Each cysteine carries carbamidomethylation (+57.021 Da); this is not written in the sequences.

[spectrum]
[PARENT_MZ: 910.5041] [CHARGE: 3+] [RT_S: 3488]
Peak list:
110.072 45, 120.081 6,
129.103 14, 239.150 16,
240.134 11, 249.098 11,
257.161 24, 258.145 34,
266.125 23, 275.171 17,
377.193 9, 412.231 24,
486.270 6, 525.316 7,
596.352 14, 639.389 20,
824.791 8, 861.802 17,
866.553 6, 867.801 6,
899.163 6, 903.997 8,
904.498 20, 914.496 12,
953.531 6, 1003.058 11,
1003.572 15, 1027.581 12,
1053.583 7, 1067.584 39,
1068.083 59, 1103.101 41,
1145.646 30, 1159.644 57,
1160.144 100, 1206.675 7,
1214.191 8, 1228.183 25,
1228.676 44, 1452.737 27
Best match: LSERETVVIFYDVVRVVEALHQK
ID confidence: near certain, 99%
Competing matches: -
Precursor mass error: -0.3 ppm
Share of listed intensity explained: 82%
From protein: Serine/threonine-protein kinase 40 (STK40, Q8N2I9)
Protein positions: 169-191
Taxon: Homo sapiens
Residues whose order the peaks leave open: L1-R4, E5-V8, F10-D12, V13-R15, Q22-K23
Annotation: y2 (275.171) | y3 (412.231) | y4 (525.316) | y5 (596.352) | y11 2+ (639.389) | b4 (486.270) | b8 (914.496) | b9 (1027.581) | b12 (1452.737) | b15 2+ (903.997) | b16 2+ (953.531) | b17 2+ (1003.058) | b18 2+ (1067.584) | b19 2+ (1103.101) | b20 2+ (1159.644) | b21 2+ (1228.183) | y1-H2O (129.103) | y2-H2O (257.161) | y2-NH3 (258.145) | precursor-H2O 3+ (904.498) | int HQ (266.125) | immonium H (110.072) | immonium F (120.081) | b18 2+ isotope (1068.083) | b20 2+ isotope (1160.144) | b21 2+ isotope (1228.676)

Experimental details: Sample: Homo sapiens. Proteolysis: trypsin. The method of fragmentation was HCD.